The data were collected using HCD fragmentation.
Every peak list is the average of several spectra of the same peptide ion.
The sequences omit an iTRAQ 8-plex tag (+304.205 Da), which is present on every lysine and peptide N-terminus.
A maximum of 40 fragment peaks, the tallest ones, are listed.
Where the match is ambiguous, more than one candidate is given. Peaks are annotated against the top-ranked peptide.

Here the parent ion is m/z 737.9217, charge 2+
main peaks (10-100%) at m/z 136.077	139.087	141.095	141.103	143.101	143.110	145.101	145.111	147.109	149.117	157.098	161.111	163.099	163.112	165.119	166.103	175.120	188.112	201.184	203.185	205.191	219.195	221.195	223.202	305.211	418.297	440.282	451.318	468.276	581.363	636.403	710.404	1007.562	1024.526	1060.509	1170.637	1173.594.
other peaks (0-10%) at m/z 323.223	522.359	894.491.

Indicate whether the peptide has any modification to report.
No, none.

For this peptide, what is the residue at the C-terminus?
K, that is, lysine.

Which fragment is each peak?
451.318 y_1 +K
522.359 y_2 +A
636.403 y_3 +N
894.491 y_5 +EE
1007.562 y_6 +L
468.276 b_1 +Y
581.363 b_2 +L
710.404 b_3 +E
1024.526 b_6 +ENA
440.282 a_1
136.077 Y immonium
305.211 whole tag

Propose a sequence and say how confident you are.
YLEENAK
Conf.: 99%

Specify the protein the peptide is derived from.
FKBP-type 22 kDa peptidyl-prolyl cis-trans isomerase (fklB, P0A9L3), residues 87 to 93.

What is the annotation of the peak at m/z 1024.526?
The signal at m/z 1024.526 is annotated b_6: the first 6 residues (YLEENA), charge 1+.

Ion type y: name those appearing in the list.
y1, y2, y3, y5 and y6.

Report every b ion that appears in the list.
b1, b2, b3 and b6.